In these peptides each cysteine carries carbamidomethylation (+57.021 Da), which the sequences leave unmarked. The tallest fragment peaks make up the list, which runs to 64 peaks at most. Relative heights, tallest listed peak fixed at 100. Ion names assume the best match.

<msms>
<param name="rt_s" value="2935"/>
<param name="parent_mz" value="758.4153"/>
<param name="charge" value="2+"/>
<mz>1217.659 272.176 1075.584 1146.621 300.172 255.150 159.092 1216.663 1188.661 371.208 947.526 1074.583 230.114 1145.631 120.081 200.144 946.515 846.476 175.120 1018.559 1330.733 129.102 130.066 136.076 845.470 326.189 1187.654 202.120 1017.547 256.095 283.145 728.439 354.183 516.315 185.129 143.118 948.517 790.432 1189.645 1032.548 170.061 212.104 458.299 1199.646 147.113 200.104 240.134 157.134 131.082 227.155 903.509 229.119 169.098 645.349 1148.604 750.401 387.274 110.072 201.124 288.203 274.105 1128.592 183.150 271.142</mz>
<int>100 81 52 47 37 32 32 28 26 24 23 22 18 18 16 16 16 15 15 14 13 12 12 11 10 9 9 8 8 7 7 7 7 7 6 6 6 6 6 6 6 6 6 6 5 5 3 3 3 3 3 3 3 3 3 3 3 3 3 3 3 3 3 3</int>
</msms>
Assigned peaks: {"y(1) +R": 175.120, "y(2) +L": 288.203, "y(3) +V": 387.274, "y(4) +E": 516.315, "y(5) +E": 645.349, "y(7) +SL": 845.470, "y(8) +T": 946.515, "y(9) +A": 1017.547, "y(10) +G": 1074.583, "y(11) +A": 1145.631, "y(12) +A": 1216.663, "b(2) +WL": 300.172, "b(3) +A": 371.208, "y(11)-17": 1128.592, "y(12)-17": 1199.646, "a(2)": 272.176, "internal AAG": 200.104, "internal GAT-18": 212.104, "internal GAT": 230.114, "internal AAGA": 271.142, "imm(W)": 159.092}
Shortlist:
* WLAAGATSLEEVLR | 0.99
PTMs: none
Molecular formula: C68H110N18O21
Calculated mass: 1514.8093 Da
Mass error: +4.5 ppm
Backbone bonds with an ion: 11 of 13
Observed mass: 1514.816 Da

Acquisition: Sample species: Burkholderia sp. H5.7(2011). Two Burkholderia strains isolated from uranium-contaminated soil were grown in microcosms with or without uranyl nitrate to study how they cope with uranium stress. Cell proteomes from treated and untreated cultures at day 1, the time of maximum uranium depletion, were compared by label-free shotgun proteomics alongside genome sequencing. Experimental condition: strain: SRS-46; genome: SAMN08567954; material: cells; treatment: untreated (no uranium); dose: 0 µM uranium; time: 1 day; medium: 4 M medium with 0.04% yeast extract. Protein digestion was performed with trypsin. The instrument used was Q Exactive.